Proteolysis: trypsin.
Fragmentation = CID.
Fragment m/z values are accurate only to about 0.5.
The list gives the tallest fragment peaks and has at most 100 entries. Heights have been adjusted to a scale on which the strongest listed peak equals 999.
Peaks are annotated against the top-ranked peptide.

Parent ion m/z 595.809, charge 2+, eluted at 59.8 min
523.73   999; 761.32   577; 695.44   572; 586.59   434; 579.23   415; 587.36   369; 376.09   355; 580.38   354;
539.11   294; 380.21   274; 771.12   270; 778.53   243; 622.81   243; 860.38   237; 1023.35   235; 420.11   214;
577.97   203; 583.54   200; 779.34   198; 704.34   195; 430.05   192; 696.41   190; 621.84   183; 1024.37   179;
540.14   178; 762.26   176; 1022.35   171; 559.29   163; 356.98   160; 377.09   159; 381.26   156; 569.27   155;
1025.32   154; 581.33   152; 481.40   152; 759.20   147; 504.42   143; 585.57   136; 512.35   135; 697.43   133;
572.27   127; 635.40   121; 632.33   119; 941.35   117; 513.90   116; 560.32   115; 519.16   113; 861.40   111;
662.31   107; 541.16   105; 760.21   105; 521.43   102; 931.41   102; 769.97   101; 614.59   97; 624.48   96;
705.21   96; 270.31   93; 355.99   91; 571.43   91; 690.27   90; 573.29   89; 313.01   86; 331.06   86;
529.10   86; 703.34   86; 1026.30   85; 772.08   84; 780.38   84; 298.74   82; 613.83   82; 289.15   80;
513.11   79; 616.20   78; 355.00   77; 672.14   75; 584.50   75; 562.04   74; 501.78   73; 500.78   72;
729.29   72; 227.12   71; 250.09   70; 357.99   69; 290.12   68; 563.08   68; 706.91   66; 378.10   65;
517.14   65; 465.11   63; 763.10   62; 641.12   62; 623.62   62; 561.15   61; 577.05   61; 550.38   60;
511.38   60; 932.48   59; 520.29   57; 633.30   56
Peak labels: 761.32 y_7, 586.59 prec-H2O(2+), 860.38 y_8, 420.11 y_4, 430.05 b_5, 762.26 y_7 isotope, 632.33 y_6, 941.35 b_10, 519.16 y_5, 861.40 y_8 isotope, 931.41 y_9, 313.01 b_4-H2O, 331.06 b_4, 672.14 b_7, 250.09 y_2, 932.48 y_9 isotope, 633.30 y_6 isotope
Top candidate: DGSAVEIVGLCK
How sure: near certain
Could also be: none found
Modified residues: none | Chemical formula: C50H87N13O18S | Bonds covered: 7 of 11 | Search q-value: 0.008 | Order not fixed by the main ion series: D1-S3, G9-L10, C11-K12